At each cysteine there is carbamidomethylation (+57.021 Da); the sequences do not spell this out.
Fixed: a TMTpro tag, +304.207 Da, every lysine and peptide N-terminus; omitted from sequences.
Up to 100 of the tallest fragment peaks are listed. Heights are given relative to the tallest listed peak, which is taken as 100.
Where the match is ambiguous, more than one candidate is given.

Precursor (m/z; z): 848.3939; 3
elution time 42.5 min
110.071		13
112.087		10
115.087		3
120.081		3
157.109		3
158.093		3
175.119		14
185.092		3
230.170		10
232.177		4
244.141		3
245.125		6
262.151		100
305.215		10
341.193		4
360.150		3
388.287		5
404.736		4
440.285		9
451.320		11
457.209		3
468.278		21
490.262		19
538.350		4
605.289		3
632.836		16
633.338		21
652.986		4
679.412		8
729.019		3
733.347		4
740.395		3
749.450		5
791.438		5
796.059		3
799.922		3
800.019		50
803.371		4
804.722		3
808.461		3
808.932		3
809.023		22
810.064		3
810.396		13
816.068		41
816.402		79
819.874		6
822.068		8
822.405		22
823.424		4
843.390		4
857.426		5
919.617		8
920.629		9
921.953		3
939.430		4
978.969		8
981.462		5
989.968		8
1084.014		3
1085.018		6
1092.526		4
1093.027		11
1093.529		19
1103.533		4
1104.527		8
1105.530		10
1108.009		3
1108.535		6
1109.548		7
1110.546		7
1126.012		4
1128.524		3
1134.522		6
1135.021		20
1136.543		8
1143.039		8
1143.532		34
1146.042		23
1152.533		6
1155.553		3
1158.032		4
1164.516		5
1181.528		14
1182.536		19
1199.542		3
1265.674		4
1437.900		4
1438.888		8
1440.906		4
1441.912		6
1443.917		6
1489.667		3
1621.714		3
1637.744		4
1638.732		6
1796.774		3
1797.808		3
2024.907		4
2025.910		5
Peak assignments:
262.151  y2
633.338  b8^2 13C
468.278  b1
490.262  y4
1093.529  b16-H3PO4^2 13C2
1182.536  y10-H3PO4 13C
632.836  b8^2
1181.528  y10-H3PO4
175.119  y1
110.071  immonium H
1093.027  b16-H3PO4^2 13C
305.215  intact tag
112.087  immonium R-NH3
440.285  a1
245.125  y2-NH3
791.438  b4-NH3
1637.744  y14-H3PO4
1092.526  b16-H3PO4^2
939.430  y8-H3PO4
733.347  y6
341.193  int(PSR)
404.736  b4^2
808.461  b4
157.109  y1-H2O
158.093  y1-NH3
457.209  int(PPFD)
605.289  y5
360.150  y3-NH3
120.081  immonium F
244.141  y2-H2O
Likeliest peptide: YPSRPPFDNQHS(ph)QDLDSR
How sure: 99%
Molecular formula: C100[13C]7H161N30[15N]2O38P
Calculated mass: 2542.1563 Da
Precursor error: +1.4 ppm
Bonds covered: 8 of 17
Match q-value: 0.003
From protein: Tight junction protein 1 (TJP1, Q07157)
Protein positions: 1100-1117
Measured neutral mass: 2542.160 Da
Stretches of unproven order: P2-R4, P5-D8, N9-S12, L15-D16

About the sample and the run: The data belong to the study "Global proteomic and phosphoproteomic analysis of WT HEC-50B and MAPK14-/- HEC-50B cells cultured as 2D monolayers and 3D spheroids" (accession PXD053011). Biological source: Homo sapiens. The sample: strain: HEC-50B; material: cells; time: 12 days culture; extract: phosphopeptides (Fe-NTA enrichment); mixed conditions: wild type and MAPK14 knockout, 2D monolayer and 3D spheroid; fraction: 2. The protease used was trypsin. Peptides were fragmented with HCD and the spectra were recorded on Orbitrap Exploris 480.